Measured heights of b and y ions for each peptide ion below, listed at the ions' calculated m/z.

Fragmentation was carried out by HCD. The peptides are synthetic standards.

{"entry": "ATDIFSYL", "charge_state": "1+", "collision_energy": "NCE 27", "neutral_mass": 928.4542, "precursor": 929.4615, "data": [[173.092,40,"b2"],[288.119,999,"b3"],[295.165,430,"y2"],[382.197,80,"y3"],[401.203,799,"b4"],[529.266,170,"y4"],[548.271,320,"b5"],[635.304,260,"b6"],[798.367,130,"b7"]]}

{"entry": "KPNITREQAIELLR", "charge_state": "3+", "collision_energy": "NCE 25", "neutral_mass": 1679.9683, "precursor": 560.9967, "data": [[175.119,96,"y1"],[226.155,58,"b2"],[401.287,38,"y3"],[519.788,38,"b9++"],[530.330,38,"y4"],[614.854,96,"y10++"],[640.852,58,"b11++"],[671.396,77,"y11++"],[697.394,58,"b12++"],[728.418,288,"y12++"],[753.936,58,"b13++"],[776.944,999,"y13++"]]}

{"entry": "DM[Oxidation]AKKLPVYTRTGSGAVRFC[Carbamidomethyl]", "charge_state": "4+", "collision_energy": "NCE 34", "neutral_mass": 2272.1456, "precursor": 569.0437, "data": [[179.048,250,"y1"],[263.070,210,"b2"],[295.652,20,"b5++"],[326.117,60,"y2"],[326.665,10,"y5++"],[334.107,90,"b3"],[352.194,130,"b6++"],[400.720,80,"b7++"],[450.255,50,"b8++"],[462.202,20,"b4"],[482.218,40,"y3"],[524.265,340,"y14+++"],[555.777,30,"y10++"],[581.286,50,"y4"],[590.297,80,"b5"],[606.301,220,"y11++"],[647.356,20,"y17+++"],[652.324,20,"y5"],[671.035,50,"y18+++"],[687.833,999,"y12++"],[703.381,80,"b6"],[709.345,20,"y6"],[737.367,340,"y13++"],[785.893,519,"y14++"],[842.435,50,"y15++"],[853.398,10,"y8"],[906.483,30,"y16++"],[954.446,10,"y9"]]}

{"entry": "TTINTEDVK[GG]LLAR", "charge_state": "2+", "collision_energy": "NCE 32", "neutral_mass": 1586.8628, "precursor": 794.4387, "data": [[175.119,270,"y1"],[203.103,480,"b2"],[246.156,280,"y2"],[359.240,210,"y3"],[472.324,230,"y4"],[714.462,350,"y5"],[813.531,470,"y6"],[928.557,679,"y7"],[1057.600,729,"y8"],[1158.648,769,"y9"],[1272.691,999,"y10"],[1385.775,390,"y11"]]}

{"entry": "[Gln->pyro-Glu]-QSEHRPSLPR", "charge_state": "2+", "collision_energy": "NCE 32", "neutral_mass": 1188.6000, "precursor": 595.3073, "data": [[175.119,290,"y1"],[272.172,110,"y2"],[363.224,20,"y6++"],[385.256,30,"y3"],[403.183,40,"b7++"],[431.754,999,"y7++"],[459.725,50,"b8++"],[465.173,70,"b4"],[496.275,30,"y8++"],[508.251,20,"b9++"],[569.341,549,"y5"],[621.274,170,"b5"],[805.359,30,"b7"],[918.443,180,"b8"],[1015.496,80,"b9"]]}

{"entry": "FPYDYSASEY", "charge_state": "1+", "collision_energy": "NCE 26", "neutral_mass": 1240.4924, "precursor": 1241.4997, "data": [[245.128,140,"b2"],[398.156,50,"y3"],[408.192,140,"b3"],[469.193,30,"y4"],[523.219,659,"b4"],[556.225,110,"y5"],[686.282,789,"b5"],[719.288,150,"y6"],[773.314,490,"b6"],[834.315,80,"y7"],[844.351,759,"b7"],[931.383,380,"b8"],[997.379,70,"y8"],[1060.426,999,"b9"],[1094.431,290,"y9"]]}

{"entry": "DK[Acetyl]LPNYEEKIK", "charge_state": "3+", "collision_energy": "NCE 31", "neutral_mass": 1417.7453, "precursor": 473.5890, "data": [[147.113,180,"y1"],[260.197,120,"y2"],[286.140,899,"b2"],[388.292,90,"y3"],[399.224,509,"b3"],[405.224,50,"y6++"],[462.245,50,"y7++"],[496.277,20,"b4"],[510.772,999,"y8++"],[517.334,230,"y4"],[567.314,270,"y9++"],[610.320,30,"b5"],[646.377,290,"y5"],[773.383,20,"b6"],[809.440,300,"y6"],[923.483,300,"y7"],[1020.536,100,"y8"]]}